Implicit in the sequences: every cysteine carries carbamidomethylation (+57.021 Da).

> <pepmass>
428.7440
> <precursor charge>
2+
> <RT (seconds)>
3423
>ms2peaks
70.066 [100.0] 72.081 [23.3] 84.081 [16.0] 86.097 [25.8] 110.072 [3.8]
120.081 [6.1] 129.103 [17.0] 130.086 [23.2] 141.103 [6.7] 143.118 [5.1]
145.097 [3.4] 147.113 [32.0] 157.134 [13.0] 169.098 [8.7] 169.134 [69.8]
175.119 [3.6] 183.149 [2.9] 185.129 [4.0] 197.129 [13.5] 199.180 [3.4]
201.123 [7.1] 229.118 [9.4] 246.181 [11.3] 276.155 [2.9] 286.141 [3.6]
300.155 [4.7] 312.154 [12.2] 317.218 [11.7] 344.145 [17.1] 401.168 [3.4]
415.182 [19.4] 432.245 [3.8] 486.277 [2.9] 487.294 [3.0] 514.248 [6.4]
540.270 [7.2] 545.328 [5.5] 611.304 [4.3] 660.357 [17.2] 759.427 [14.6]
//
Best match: PVDLDAVK
Certainty: very high
PTMs: none | Chemical formula: C38H65N9O13 | Monoisotopic mass: 855.4702 Da | Cleavages seen: 7 of 7
Assigned peaks: 70.066 = P immonium, 72.081 = V immonium, 84.081 = K-17 immonium, 86.097 = L/I immonium, 129.103 = y1-18, 130.086 = y1-17, 147.113 = y1, 169.134 = a2, 197.129 = b2, 201.123 = int DL-28, 229.118 = int DL, 246.181 = y2, 286.141 = int DAV, 300.155 = int LDA, 312.154 = b3, 317.218 = y3, 344.145 = int DLD, 415.182 = int DLDA, 432.245 = y4, 540.270 = b5, 545.328 = y5, 611.304 = b6, 660.357 = y6, 759.427 = y7

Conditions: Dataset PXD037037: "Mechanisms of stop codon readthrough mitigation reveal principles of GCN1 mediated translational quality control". Species listed for the study: Caenorhabditis elegans and Homo sapiens. Protease used: trypsin. Instrument and fragmentation method: Q Exactive HF, HCD.